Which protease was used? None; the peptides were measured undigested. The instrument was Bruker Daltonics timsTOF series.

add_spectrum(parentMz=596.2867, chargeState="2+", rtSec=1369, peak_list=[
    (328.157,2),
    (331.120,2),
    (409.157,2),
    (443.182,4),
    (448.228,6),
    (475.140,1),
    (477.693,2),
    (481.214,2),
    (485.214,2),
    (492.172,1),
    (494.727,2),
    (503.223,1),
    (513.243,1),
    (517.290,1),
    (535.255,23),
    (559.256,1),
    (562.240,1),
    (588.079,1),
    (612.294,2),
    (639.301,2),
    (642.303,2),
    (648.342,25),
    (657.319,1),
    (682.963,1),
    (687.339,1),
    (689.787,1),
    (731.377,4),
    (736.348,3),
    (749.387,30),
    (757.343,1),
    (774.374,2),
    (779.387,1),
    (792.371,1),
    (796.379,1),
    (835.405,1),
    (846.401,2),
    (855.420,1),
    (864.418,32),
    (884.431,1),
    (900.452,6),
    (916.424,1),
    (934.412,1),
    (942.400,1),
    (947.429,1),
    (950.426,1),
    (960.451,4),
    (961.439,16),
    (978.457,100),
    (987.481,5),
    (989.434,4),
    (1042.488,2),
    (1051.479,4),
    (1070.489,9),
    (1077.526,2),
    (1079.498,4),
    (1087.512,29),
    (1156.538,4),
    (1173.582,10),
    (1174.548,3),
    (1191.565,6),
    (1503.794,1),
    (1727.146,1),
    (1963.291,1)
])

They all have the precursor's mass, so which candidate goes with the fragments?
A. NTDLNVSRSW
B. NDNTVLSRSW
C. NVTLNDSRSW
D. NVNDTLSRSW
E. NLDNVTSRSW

NVNDTLSRSW, listed as D.

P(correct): 99%
Peaks accounted for: 448.23 y3 | 535.26 y4 | 648.34 y5 | 749.39 y6 | 864.42 y7 | 978.46 y8 | 1077.53 y9 | 328.16 b3 | 443.18 b4 | 657.32 b6 | 900.45 b8 | 987.48 b9 | 731.38 y6-H2O | 846.40 y7-H2O | 960.45 y8-H2O | 961.44 y8-NH3 | 481.21 y8-NH3 2+ | 639.30 b6-H2O | 1191.57 p | 331.12 int. NDT